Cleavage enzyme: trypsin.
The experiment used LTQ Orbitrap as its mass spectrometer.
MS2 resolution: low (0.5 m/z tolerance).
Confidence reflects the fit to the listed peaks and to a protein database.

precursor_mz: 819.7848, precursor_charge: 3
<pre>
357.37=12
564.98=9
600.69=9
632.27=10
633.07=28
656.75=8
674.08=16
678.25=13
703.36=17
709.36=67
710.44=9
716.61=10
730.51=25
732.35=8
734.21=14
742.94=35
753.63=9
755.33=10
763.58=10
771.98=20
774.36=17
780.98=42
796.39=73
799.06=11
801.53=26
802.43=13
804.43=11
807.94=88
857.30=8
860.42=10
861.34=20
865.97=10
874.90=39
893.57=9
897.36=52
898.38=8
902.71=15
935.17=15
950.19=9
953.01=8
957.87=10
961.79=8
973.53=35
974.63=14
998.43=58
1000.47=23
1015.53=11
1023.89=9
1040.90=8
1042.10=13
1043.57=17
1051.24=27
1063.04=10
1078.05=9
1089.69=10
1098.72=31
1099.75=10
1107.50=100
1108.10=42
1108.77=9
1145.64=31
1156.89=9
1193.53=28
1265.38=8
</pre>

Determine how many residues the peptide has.
Number of residues: 24.

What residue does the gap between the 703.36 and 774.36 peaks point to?
Difference 71.00, in line with alanine (A) (residue mass 71.04).

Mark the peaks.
{"600.69": "b12++", "632.27": "b6", "656.75": "b13++", "703.36": "b7", "709.36": "y7", "710.44": "y7 M+1", "730.51": "b14++", "742.94": "y14++", "771.98": "b15-H2O++", "774.36": "b8", "780.98": "b15++", "796.39": "y8", "865.97": "b17-H2O++", "874.90": "b17++", "897.36": "y9", "898.38": "y9 M+1", "973.53": "b10", "974.63": "b10 M+1", "998.43": "y10", "1015.53": "b20++", "1042.10": "b21-H2O++", "1051.24": "b21++", "1098.72": "b22-H2O++", "1107.50": "b22++", "1108.77": "y22++", "1145.64": "y11"}

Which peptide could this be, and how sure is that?
1. IKGFADAAQAPELFTTSPALAIPK (confidence 99%)

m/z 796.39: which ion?
Assignment for m/z 796.39: y8, i.e. the last 8 residues (SPALAIPK), charge 1+.

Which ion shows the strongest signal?
For m/z 1107.50, the assignment is b22++: the first 22 residues (IKGFADAAQAPELFTTSPALAI), charge 2+.